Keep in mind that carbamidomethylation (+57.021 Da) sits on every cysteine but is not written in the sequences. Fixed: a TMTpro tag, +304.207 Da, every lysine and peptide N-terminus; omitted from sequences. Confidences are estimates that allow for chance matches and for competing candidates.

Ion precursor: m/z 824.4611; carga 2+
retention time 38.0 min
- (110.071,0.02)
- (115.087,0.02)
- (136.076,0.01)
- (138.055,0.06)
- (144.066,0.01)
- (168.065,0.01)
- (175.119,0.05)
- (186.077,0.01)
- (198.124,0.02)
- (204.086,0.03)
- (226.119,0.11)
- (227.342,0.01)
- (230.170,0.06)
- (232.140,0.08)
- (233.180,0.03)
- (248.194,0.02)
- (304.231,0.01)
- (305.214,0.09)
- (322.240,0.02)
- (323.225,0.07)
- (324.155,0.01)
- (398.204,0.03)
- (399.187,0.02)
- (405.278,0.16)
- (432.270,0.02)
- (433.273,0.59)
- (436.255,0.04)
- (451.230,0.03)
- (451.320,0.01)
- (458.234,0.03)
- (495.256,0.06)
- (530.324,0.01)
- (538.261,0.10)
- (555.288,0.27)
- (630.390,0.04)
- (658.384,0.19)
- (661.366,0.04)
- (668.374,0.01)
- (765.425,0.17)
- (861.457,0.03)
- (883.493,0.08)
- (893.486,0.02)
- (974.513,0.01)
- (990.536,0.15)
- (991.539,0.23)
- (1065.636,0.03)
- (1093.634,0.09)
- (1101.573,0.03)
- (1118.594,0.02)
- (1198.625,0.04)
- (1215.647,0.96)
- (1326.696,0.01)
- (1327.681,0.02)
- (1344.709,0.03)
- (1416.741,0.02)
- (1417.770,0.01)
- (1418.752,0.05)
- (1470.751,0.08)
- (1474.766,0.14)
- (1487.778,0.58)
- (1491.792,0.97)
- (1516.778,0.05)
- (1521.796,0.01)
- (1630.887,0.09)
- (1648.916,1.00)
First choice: QPQPQPLPPEGR - 99%
Theoretical neutral mass: 1646.9065 Da | Mass error: +0.7 ppm | Bond coverage: 10 of 11 | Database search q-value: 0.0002 | Neutral mass: 1646.908 Da | Residues whose order the peaks leave open: P9-E10
Identified fragments:
175.119 → y1
198.124 → int. PQ-CO
226.119 → int. PQ
232.140 → y2
305.214 → tag ion
324.155 → int. PPE
405.278 → a1
433.273 → b1
436.255 → int. PQPL
451.230 → int. PQPQ
458.234 → y4
530.324 → b2
538.261 → y5-NH3
555.288 → y5
630.390 → a3
658.384 → b3
661.366 → int. PQPQPL
668.374 → y6
765.425 → y7
883.493 → b5
893.486 → y8
990.536 → y9
1065.636 → a7
1093.634 → b7
1101.573 → y10-NH3
1118.594 → y10
1198.625 → y11-NH3
1215.647 → y11

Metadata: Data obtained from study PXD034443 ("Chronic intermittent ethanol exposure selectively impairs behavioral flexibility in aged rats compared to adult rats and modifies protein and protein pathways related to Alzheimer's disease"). Biological source: Rattus norvegicus. Sample details: material: hippocampus; time: young adult (8 weeks old at start); tmt mix: ethanol gavage and water gavage rats; fraction: 16. Enzyme: trypsin. Spectrometer: Q Exactive HF.